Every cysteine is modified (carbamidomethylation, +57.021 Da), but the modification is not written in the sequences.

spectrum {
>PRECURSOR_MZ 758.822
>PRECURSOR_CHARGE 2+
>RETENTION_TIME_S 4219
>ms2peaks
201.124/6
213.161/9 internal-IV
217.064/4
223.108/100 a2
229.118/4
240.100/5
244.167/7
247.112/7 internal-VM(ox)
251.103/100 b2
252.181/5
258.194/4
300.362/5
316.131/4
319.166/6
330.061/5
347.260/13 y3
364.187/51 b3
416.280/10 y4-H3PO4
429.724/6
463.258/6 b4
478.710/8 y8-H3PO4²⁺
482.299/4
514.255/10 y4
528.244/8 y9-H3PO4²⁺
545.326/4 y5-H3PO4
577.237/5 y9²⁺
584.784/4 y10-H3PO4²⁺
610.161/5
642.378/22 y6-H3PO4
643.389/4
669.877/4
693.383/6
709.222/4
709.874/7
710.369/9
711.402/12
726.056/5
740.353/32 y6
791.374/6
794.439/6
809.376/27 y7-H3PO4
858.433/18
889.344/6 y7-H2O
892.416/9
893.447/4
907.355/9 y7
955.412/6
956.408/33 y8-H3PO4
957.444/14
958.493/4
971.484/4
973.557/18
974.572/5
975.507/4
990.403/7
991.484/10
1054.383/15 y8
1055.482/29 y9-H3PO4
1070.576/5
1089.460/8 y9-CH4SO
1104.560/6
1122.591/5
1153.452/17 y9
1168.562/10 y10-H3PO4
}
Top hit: SYIVM(ox)S(ph)PES(ph)PVK(+4), 99%
PTMs: oxidation on M5, phosphorylation on S6, phosphorylation on S9 and a SILAC label on K12; Monoisotopic mass: 1515.6271 Da; Intensity explained: 69%; Backbone bonds with an ion: 7 of 11; Protein: Zinc finger and BTB domain-containing protein 44 (ZBTB44, Q8NCP5); Species: Homo sapiens; Neutral mass: 1515.629 Da; Order not fixed by the main ion series: S1-Y2, P7-E8, P10-K12

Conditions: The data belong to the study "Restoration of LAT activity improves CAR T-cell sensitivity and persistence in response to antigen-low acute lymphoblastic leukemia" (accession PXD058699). This one is from Homo sapiens. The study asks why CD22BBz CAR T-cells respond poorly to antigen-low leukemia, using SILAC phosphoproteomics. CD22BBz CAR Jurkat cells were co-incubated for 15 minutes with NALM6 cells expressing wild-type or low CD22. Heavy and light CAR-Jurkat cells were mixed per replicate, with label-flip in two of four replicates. The sample: strain: Jurkat (CD22BBz CAR clone) co-incubated with NALM6; material: cells; time: 15 min co-incubation; extract: phosphopeptides (TiO2 and Fe-NTA enrichment); fraction: high pH fraction 11. The sample was digested using trypsin. Mass spectrometer Q Exactive HF-X, fragmentation HCD.